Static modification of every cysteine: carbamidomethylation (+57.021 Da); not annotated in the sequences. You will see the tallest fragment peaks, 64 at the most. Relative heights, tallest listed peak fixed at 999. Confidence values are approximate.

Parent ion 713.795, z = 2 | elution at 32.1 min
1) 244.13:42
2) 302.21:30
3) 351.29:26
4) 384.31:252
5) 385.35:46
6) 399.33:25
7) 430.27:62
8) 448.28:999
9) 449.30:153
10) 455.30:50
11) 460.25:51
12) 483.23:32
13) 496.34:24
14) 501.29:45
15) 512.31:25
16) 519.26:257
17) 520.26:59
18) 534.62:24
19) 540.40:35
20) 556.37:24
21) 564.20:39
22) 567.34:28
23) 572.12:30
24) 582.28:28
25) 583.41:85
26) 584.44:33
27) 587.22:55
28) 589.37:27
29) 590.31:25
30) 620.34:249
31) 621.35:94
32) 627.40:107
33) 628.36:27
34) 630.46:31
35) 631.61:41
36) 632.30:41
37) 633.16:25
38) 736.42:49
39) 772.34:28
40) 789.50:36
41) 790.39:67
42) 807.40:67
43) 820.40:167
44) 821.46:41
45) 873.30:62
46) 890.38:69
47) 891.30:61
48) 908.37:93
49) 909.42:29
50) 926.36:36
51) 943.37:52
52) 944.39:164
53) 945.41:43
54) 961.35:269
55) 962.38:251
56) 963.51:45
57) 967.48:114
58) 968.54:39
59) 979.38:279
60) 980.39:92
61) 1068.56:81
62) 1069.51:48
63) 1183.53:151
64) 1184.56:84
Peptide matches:
* NEDTM[+15.9949]EATAPGM[+15.9949]K (secure, 99%)
Modified residues: oxidation on M5 and oxidation on M12; Molecular formula: C55H91N15O25S2; Share of listed intensity explained: 68%; Bond coverage: 9 of 12; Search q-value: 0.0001; Organism: Bdellovibrio bacteriovorus; Observed mass: 1425.575 Da
Ion assignments:
1) 244.13:42 "b2"
2) 302.21:30 "?"
3) 351.29:26 "y3"
4) 384.31:252 "?"
5) 385.35:46 "?"
6) 399.33:25 "?"
7) 430.27:62 "y4-H2O"
8) 448.28:999 "y4"
9) 449.30:153 "y4 isotope"
10) 455.30:50 "?"
11) 460.25:51 "b4"
12) 483.23:32 "?"
13) 496.34:24 "?"
14) 501.29:45 "y5-H2O"
15) 512.31:25 "?"
16) 519.26:257 "y5"
17) 520.26:59 "y5 isotope"
18) 534.62:24 "?"
19) 540.40:35 "?"
20) 556.37:24 "?"
21) 564.20:39 "?"
22) 567.34:28 "?"
23) 572.12:30 "?"
24) 582.28:28 "?"
25) 583.41:85 "y11-H2O 2+"
26) 584.44:33 "?"
27) 587.22:55 "?"
28) 589.37:27 "b5-H2O"
29) 590.31:25 "?"
30) 620.34:249 "y6"
31) 621.35:94 "y6 isotope"
32) 627.40:107 "?"
33) 628.36:27 "?"
34) 630.46:31 "?"
35) 631.61:41 "?"
36) 632.30:41 "?"
37) 633.16:25 "?"
38) 736.42:49 "b6"
39) 772.34:28 "?"
40) 789.50:36 "?"
41) 790.39:67 "b7-NH3"
42) 807.40:67 "b7"
43) 820.40:167 "y8"
44) 821.46:41 "y8 isotope"
45) 873.30:62 "?"
46) 890.38:69 "b8-H2O"
47) 891.30:61 "?"
48) 908.37:93 "b8"
49) 909.42:29 "b8 isotope"
50) 926.36:36 "?"
51) 943.37:52 "?"
52) 944.39:164 "?"
53) 945.41:43 "?"
54) 961.35:269 "b9-H2O"
55) 962.38:251 "?"
56) 963.51:45 "?"
57) 967.48:114 "y9"
58) 968.54:39 "y9 isotope"
59) 979.38:279 "b9"
60) 980.39:92 "b9 isotope"
61) 1068.56:81 "y10"
62) 1069.51:48 "y10 isotope"
63) 1183.53:151 "y11"
64) 1184.56:84 "y11 isotope"

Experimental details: The sample: organism: Bdellovibrio bacteriovorus; material: cells; extract: sucrose gradient top fraction (soluble cytosolic proteins); method: LTQ Orbitrap Velos, CID, 120 min stepped gradient. Peptides were produced with trypsin as the protease. For these spectra the fragmentation method was CID. MS2 resolution: low (0.5 m/z tolerance).